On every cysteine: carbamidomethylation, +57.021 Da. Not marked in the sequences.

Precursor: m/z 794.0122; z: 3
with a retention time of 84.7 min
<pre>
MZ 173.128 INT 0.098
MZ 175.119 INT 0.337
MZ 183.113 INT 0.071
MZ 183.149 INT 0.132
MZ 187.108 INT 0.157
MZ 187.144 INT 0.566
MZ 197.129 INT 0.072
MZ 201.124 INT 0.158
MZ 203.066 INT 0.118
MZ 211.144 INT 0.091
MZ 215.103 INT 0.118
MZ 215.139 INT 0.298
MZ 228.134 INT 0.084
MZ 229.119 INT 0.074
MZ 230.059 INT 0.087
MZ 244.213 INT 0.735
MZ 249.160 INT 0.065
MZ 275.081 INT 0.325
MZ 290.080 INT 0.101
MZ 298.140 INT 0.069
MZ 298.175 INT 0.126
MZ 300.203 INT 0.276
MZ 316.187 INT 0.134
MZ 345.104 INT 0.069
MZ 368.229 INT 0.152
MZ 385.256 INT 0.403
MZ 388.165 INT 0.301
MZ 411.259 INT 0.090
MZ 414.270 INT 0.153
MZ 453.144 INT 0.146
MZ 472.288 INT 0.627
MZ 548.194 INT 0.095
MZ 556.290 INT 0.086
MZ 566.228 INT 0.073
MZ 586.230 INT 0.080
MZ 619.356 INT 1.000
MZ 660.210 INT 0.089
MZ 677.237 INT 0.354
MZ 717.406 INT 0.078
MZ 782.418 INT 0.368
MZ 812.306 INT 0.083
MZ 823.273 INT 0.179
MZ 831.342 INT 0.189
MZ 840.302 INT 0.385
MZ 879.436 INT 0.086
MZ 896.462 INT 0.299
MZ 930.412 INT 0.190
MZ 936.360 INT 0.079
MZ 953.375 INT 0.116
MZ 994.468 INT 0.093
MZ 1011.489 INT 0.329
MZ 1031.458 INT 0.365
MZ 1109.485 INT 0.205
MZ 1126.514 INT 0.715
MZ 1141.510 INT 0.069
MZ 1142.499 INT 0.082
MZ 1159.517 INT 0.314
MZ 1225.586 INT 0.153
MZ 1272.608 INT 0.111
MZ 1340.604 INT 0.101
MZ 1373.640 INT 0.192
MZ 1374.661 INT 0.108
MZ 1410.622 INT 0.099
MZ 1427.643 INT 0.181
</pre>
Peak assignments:
ion	m/z
y(5)	619.36
y(9)	1126.51
y(4)	472.29
y(3)	385.26
b(6)	840.30
y(6)	782.42
b(5)	677.24
y(1)	175.12
y(8)	1011.49
b(2)	275.08
b(3)	388.17
y(7)	896.46
y(9)-NH3	1109.49
y(12)	1427.64
b(6)-NH3	823.27
internal LS	201.12
internal DV-CO	187.11
y(10)	1225.59
y(3)-NH3	368.23
internal CEY	453.14
internal PL-CO	183.15
internal SPL	298.18
internal DV	215.10
internal SD	203.07
y(11)	1340.60
internal CE	290.08
y(12)-NH3	1410.62
internal LS-CO	173.13
b(4)	548.19
y(8)-NH3	994.47
internal PL	211.14
b(5)-NH3	660.21
y(7)-NH3	879.44
y(4)-NH3(2+)	228.13
a(6)	812.31
b(7)-NH3	936.36
internal LCEY	566.23
internal LS-H2O	183.11
internal DDN	345.10
ID: CNLCEYLSDVDDNYFSPLR
Reliability: 99%
Calculated monoisotopic mass: 2379.0147 Da
Precursor error: +0.0 ppm
Intensity explained: 65%
Backbone bonds with an ion: 16 of 18

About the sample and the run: The sample was sourced from Entamoeba histolytica HM-1:IMSS. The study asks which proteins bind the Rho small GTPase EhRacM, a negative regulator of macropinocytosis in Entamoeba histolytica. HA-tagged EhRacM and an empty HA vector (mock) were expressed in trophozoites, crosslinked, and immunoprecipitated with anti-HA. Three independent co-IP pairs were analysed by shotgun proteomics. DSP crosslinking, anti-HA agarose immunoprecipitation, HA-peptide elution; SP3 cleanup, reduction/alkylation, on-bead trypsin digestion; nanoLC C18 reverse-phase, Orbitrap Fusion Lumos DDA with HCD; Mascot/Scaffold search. Recorded for this sample: strain: HM-1:IMSS; material: trophozoites; genotype: empty vector (pEhEx-HA mock); treatment: DSP crosslinking; medium: BIS medium; extract: anti-HA co-immunoprecipitation eluate. Enzyme: trypsin. Instrument | Orbitrap Fusion Lumos.